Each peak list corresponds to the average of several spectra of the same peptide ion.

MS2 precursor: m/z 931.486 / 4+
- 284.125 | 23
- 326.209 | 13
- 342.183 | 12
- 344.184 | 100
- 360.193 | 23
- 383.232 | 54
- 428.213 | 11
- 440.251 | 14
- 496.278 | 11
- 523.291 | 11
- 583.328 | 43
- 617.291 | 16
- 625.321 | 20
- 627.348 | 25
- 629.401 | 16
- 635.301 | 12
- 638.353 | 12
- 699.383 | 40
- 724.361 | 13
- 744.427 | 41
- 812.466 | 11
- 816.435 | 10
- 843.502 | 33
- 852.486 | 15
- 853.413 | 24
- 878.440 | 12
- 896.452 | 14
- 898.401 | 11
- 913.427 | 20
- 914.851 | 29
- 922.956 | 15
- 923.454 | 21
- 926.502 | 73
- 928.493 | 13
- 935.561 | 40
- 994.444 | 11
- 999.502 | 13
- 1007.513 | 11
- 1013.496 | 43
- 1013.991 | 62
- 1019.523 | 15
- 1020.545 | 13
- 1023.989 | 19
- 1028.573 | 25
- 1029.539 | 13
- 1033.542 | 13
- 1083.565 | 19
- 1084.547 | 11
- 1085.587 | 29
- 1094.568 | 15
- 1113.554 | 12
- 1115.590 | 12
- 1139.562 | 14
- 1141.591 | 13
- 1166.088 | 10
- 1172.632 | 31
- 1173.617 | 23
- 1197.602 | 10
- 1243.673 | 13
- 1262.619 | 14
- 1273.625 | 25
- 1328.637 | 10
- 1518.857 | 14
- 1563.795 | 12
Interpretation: QLEQDTNSILFIDEIHTIIGAGAASGGQVDAANLIK
ID confidence: about even, 60%
Alternative assignments: something else (about even, 40%)
Fragment matches:
  629.401 y6
  744.427 y7
  843.502 y8
  898.401 b8-H2O
  999.502 b17 2+
  1028.573 y10
  1085.587 y11
  1172.632 y12
  1173.617 y12 iso1
  1243.673 y13

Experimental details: Taxonomy: Escherichia coli. Fragmentation: HCD.